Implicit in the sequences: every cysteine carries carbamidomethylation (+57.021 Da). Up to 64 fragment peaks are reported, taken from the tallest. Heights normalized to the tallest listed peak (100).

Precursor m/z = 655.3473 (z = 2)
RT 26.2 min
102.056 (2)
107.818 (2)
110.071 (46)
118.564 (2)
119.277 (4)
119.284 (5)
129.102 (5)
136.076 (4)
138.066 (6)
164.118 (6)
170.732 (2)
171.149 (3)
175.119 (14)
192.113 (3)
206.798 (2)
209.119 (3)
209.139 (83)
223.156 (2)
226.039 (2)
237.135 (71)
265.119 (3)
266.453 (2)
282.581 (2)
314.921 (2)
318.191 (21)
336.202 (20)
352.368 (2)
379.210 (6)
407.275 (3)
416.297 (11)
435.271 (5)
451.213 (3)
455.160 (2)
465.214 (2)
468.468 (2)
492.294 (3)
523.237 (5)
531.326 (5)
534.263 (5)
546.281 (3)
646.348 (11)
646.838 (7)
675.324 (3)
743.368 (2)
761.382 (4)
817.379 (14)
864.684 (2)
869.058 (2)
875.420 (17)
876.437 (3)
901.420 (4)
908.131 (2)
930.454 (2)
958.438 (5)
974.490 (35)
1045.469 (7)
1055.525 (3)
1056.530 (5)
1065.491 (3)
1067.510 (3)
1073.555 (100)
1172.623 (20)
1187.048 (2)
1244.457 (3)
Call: HVVVNDDDLKR - very high, 99%
Modified residues: none; Precursor neutral mass: 1308.680 Da; Order not shown by the fragments: L9-K10
Peak labels: 175.119 -> y1 +R, 416.297 -> y3 +LK, 531.326 -> y4 +D, 646.348 -> y5 +D, 761.382 -> y6 +D, 875.420 -> y7 +N, 974.490 -> y8 +V, 1073.555 -> y9 +V, 1172.623 -> y10 +V, 237.135 -> b2 +HV, 336.202 -> b3 +V, 435.271 -> b4 +V, 743.368 -> y6-H2O, 1056.530 -> y9-NH3, 318.191 -> b3-H2O, 209.139 -> a2, 407.275 -> a4, 646.838 -> prec-NH3 2+, 110.071 -> immonium H

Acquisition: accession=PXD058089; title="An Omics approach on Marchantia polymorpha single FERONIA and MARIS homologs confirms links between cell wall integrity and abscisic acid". The sample was prepared from Marchantia polymorpha. Experimental condition: run type: fraction series; material: thallus with rhizoids; pooled conditions: Tak-1, Tak-2, Mpfer-1, Mpmri-1; extract: strong cation exchange fractionation; fraction: SCX fraction 8. Proteins were proteolysed with trypsin. The peptide ions were fragmented by HCD; the mass spectrometer was Q Exactive Plus.